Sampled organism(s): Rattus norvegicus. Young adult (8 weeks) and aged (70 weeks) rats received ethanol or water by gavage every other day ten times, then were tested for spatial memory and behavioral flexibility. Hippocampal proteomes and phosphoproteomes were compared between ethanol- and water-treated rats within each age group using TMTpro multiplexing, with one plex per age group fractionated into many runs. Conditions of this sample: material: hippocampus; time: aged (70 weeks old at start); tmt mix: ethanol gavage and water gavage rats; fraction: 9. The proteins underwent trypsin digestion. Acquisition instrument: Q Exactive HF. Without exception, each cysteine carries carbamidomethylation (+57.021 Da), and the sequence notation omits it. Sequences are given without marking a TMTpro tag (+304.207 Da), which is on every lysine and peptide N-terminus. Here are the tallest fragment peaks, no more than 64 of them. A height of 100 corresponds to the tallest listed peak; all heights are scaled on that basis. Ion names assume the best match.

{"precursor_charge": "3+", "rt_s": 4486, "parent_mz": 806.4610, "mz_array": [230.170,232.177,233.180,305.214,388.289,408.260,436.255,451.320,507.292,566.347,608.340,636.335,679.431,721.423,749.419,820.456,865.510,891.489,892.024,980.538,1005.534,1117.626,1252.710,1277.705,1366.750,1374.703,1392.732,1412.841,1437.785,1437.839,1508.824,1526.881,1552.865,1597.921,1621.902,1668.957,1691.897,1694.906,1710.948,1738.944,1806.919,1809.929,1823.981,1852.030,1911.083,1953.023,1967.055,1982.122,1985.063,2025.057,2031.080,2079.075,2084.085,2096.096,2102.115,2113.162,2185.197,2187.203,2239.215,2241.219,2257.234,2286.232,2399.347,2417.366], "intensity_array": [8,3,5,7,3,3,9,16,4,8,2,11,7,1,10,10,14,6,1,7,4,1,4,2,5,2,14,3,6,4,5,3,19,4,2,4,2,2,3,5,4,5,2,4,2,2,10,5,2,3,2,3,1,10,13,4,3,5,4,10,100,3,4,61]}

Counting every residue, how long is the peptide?
Length: 13 residues.

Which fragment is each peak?
451.32 y1+ +K, 566.35 y2+ +D, 679.43 y3+ +L, 865.51 y4+ +W, 980.54 y5+ +D, 1412.84 y6+ +K, 1526.88 y7+ +N, 1597.92 y8+ +A, 1668.96 y9+ +A, 1911.08 y11+ +EL, 1982.12 y12+ +A, 436.26 b1+ +M, 507.29 b2+ +A, 636.34 b3+ +E, 749.42 b4+ +L, 820.46 b5+ +A, 891.49 b6+ +A, 1005.53 b7+ +N, 1437.84 b8+ +K, 1552.87 b9+ +D, 1738.94 b10+ +W, 1852.03 b11+ +L, 1967.06 b12+ +D, 408.26 a1+, 608.34 a3+, 721.42 a4+, 1710.95 a10+, 2417.37 precursor+, 305.21 whole tag

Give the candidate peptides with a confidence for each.
- MAELAANKDWLDK	0.99